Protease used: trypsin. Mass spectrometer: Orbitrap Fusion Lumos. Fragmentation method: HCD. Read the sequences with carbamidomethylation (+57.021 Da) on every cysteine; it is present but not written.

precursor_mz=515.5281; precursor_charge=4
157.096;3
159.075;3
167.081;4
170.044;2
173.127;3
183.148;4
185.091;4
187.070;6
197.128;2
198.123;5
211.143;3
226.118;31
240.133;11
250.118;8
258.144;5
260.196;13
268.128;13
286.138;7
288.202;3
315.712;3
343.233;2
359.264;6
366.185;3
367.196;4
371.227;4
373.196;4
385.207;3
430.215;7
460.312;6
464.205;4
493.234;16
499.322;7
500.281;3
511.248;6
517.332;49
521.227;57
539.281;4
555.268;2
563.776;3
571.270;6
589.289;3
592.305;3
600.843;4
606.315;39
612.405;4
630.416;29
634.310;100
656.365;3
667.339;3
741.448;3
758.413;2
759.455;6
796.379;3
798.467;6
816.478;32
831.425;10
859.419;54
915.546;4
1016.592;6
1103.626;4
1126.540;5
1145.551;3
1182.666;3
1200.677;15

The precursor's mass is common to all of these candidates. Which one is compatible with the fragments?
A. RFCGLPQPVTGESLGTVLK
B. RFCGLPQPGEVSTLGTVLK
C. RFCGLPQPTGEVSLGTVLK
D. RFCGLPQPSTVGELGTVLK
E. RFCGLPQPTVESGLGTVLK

The peptide is RFCGLPQPSTVGELGTVLK (D). Per candidate, the matched b and y ions number 16 for A, 16 for B, 16 for C, 19 for D and 16 for E.

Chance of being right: 0.99
Fragment matches: y2 +LK (260.196), y3 +V (359.264), y4 +T (460.312), y5 +G (517.332), y6 +L (630.416), y6^2 (315.712), y7 +E (759.455), y8 +G (816.478), y9 +V (915.546), y10 +T (1016.592), y11 +S (1103.626), y12 +P (1200.677), y12^2 (600.843), b3 +RFC (464.205), b4 +G (521.227), b5 +L (634.310), b6^2 +P (366.185), b7 +Q (859.419), b7^2 (430.215), y5-18 (499.322), y6-18 (612.405), y7-18 (741.448), y7-18^2 (371.227), y12-18 (1182.666), b10-18 (1126.540), b10-18^2 (563.776), a4 (493.234), a5 (606.315), a7 (831.425), int. VG (157.096), int. GT (159.075), int. PS-18 (167.081), int. LP-28 (183.148), int. PS (185.091), int. GE (187.070), int. PQ-28 (198.123), int. LP (211.143), int. PQ (226.118), int. TVG-18 (240.133), int. TVG (258.144), int. PST-18 (268.128), int. PST (286.138), int. PSTV (385.207), int. PQPST (511.248), int. PSTVGE (571.270)